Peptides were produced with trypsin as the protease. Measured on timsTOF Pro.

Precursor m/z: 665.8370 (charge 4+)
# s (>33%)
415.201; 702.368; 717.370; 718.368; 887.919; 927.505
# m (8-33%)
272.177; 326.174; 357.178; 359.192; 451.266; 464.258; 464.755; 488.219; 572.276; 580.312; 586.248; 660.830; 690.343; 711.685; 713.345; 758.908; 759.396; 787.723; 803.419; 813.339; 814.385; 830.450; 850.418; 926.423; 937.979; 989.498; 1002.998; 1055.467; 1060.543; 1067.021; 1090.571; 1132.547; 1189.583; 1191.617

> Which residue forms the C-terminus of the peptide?
That is arginine (R).

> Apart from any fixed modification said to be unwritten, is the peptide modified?
No, none to report.

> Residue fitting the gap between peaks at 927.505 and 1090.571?
The two peaks differ by 163.066; this matches tyrosine (Y), residue mass 163.063.

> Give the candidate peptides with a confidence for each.
IWDLQMDNKPVETYPIHEYLR [confident, 99%]

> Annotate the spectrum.
a2 = 272.177 | internal-PVE = 326.174 | internal-DLQ = 357.178 | y5²⁺ = 359.192 | b3 = 415.201 | y3 = 451.266 | y7²⁺ = 464.258 | y7²⁺ isotope = 464.755 | internal-DLQM = 488.219 | y4 = 580.312 | y10²⁺ = 660.830 | y17³⁺ = 711.685 | y5 = 717.370 | y12²⁺ = 758.908 | y19³⁺ = 787.723 | y6 = 830.450 | y7 = 927.505 | y16²⁺ = 1002.998 | y17²⁺ = 1067.021 | y8 = 1090.571 | y9 = 1191.617

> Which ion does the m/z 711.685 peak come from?
The peak at m/z 711.685 belongs to y17³⁺, i.e. the last 17 residues (QMDNKPVETYPIHEYLR), charge 3+.

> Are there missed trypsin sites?
Zero missed sites.

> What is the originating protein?
Serine/threonine-protein phosphatase 2A 55 kDa regulatory subunit B (EDS130_LOCUS630, A0A813MN84, Adineta ricciae), residues 310 to 330; the same sequence is also encoded elsewhere (other genes: 6).